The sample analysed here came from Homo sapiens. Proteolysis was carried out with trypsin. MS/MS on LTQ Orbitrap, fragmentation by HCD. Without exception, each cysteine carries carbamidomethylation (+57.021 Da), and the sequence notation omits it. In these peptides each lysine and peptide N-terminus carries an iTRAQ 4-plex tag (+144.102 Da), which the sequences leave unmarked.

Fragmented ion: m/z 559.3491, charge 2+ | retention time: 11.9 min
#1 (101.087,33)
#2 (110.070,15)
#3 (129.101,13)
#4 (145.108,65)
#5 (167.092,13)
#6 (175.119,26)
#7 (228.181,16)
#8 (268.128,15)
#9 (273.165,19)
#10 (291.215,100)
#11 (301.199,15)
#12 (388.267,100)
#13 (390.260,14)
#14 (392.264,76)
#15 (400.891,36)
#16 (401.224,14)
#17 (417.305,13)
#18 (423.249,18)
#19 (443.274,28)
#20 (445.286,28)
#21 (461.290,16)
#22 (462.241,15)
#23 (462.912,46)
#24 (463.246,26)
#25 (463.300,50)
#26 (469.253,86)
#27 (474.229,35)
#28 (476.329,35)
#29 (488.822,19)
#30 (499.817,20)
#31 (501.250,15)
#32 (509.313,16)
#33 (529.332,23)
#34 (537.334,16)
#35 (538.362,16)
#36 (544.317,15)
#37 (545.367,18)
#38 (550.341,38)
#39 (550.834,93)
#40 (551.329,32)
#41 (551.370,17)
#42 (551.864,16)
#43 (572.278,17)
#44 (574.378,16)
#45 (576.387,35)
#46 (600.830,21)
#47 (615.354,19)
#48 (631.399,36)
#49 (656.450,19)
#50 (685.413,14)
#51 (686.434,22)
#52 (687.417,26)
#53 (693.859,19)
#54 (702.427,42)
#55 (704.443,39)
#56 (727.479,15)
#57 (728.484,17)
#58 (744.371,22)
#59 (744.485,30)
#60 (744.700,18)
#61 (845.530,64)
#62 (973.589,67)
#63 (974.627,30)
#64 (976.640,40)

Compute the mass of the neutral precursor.
A neutral mass of 1116.684 Da follows from (m/z − 1.00728) × 2.

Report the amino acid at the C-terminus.
Residue: lysine (K).

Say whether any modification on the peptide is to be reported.
No, nothing to report.

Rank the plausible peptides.
QTISRPK (confident)

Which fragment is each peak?
y1 at 291.22; y2 at 388.27; p-NH3++ at 550.83; tag ion at 145.11; y6 at 845.53; p-H2O++ at 550.34; y4 at 631.40; y5 at 744.49; b1 at 273.17

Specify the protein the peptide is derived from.
Immunoglobulin heavy constant mu (IGHM, P01871), residues 316 to 322 (not unique: other genes encoding it, 1).

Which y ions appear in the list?
y1, y2, y4, y5 and y6.